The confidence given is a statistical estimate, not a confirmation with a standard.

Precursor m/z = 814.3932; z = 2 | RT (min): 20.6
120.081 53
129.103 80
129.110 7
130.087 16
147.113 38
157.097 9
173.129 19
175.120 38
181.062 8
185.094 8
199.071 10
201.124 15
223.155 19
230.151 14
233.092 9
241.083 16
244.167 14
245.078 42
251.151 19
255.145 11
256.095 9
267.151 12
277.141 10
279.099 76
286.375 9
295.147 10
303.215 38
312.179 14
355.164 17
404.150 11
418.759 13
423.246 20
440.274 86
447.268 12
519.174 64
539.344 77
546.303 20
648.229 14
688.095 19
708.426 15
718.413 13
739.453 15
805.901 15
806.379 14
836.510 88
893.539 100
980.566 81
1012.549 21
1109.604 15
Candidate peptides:
#1 [-17.0265]-QEYDESGPSIVHRK (almost certain, 99%)
Mass error: +4.9 ppm
Matched intensity: 71%
Bonds covered: 11 of 13
What each peak is: y1 = 147.113; y2 = 303.215; y3 = 440.274; y4 = 539.344; y6 = 739.453; y7 = 836.510; y7++ = 418.759; y8 = 893.539; y8++ = 447.268; y9 = 980.566; y10 = 1109.604; b2 = 241.083; b3 = 404.150; b4 = 519.174; y1-H2O = 129.103; y1-NH3 = 130.087; y3-NH3 = 423.246; y10-H2O++ = 546.303; internal PS-CO = 157.097; internal SI-CO = 173.129; internal PS = 185.094; internal SI = 201.124; internal DE = 245.078; internal YD = 279.099

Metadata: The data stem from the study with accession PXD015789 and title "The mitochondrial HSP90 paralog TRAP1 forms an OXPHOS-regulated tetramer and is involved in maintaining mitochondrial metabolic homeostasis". The biological source of the sample is Homo sapiens. Enzyme: trypsin. Run on Q Exactive, fragmented with HCD.